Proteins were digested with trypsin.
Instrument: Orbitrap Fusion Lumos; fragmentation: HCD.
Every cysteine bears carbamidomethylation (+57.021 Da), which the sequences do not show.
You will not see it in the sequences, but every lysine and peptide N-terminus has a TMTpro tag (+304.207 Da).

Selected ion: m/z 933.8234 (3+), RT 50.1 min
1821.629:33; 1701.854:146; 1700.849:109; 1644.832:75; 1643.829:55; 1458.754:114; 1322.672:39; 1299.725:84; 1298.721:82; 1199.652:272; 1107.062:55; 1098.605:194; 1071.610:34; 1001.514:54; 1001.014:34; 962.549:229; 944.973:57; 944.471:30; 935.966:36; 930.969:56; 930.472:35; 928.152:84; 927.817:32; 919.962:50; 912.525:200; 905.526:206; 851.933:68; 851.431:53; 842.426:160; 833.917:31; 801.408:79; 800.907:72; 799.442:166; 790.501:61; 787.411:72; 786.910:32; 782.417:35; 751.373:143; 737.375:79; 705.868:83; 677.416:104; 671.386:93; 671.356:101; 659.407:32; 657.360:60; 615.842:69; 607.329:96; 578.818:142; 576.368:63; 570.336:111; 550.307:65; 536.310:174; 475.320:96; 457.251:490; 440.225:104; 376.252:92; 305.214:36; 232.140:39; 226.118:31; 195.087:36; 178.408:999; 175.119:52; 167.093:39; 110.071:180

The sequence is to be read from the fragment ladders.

The precursor has m/z 933.8234 and charge 3+, which gives a neutral mass of 2798.448 Da.

y series from the C-terminal end, starting value H2O + H+ (19.018):
y1 175.119: +156.101 = R
y2 232.140: +57.021 = G
y4 457.251: +225.111 = possibly P + Q (order not shown)
y5 570.336: +113.085 = L/I
y6 671.386: +101.050 = T
y7 799.442: +128.056 = Q
y8 912.525: +113.083 = L/I
y9 1098.605: +186.080 = W
y10 1199.652: +101.047 = T
y11 1298.721: +99.069 = V
y12 1458.754: +160.033 = C(+57.02)
y14 1643.829: +185.075 = possibly A + N, or G + Q (order not shown)
y15 1700.849: +57.020 = G
From: last y ion; to: whole peptide (MH+); difference: 1098.61 = residues not identified by this step

Stepping through the b ions from the N-terminus, beginning from a proton (1.007):
b1 376.252: +375.245 = A with the terminal +304.21
b2 475.320: +99.068 = V
b3 576.368: +101.048 = T
b4 677.416: +101.048 = T
b5 790.501: +113.085 = L/I
b6 905.526: +115.025 = D
b7 962.549: +57.023 = G
b? 1701.854: +739.305 = residues not identified by this step

Joining the ladders at b 962.549 and y 1700.849: 137.06 = H

Together the steps give AVTTLDGHG{185.075}CVTWLQTL{225.111}GR, with each open stretch written as its mass. Leu and Ile weigh the same, so both are written L.

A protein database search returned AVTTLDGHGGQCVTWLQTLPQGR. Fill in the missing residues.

The gap of 185.075 is GQ, calculated 185.080.
The gap of 225.111 is PQ, calculated 225.111.
The whole peptide comes to 2798.446 Da, against 2798.448 measured.

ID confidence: firm
Peaks accounted for: 110.071 is imm. H, 167.093 is internal GH-CO, 175.119 is y1, 195.087 is internal GH, 226.118 is internal PQ, 232.140 is y2, 305.214 is whole tag, 376.252 is b1, 440.225 is y4-NH3, 457.251 is y4, 475.320 is b2, 550.307 is b8²⁺, 570.336 is y5, 576.368 is b3, 578.818 is b9²⁺, 607.329 is b10²⁺, 659.407 is b4-H2O, 671.356 is b11²⁺, 671.386 is y6, 677.416 is b4, 751.373 is b12²⁺, 782.417 is y7-NH3, 790.501 is b5, 799.442 is y7, 800.907 is b13²⁺, 801.408 is b13²⁺ 13C, 842.426 is b14-H2O²⁺, 851.431 is b14²⁺, 851.933 is b14²⁺ 13C, 905.526 is b6, 912.525 is y8, 927.817 is parent-H2O³⁺, 928.152 is parent-NH3³⁺, 935.966 is b15-NH3²⁺, 944.471 is b15²⁺, 944.973 is b15²⁺ 13C, 962.549 is b7, 1001.014 is b16²⁺, 1001.514 is b16²⁺ 13C, 1098.605 is y9, 1107.062 is b18-NH3²⁺, 1199.652 is y10, 1298.721 is y11, 1299.725 is y11 13C, 1458.754 is y12, 1643.829 is y14, 1644.832 is y14 13C, 1700.849 is y15, 1701.854 is b14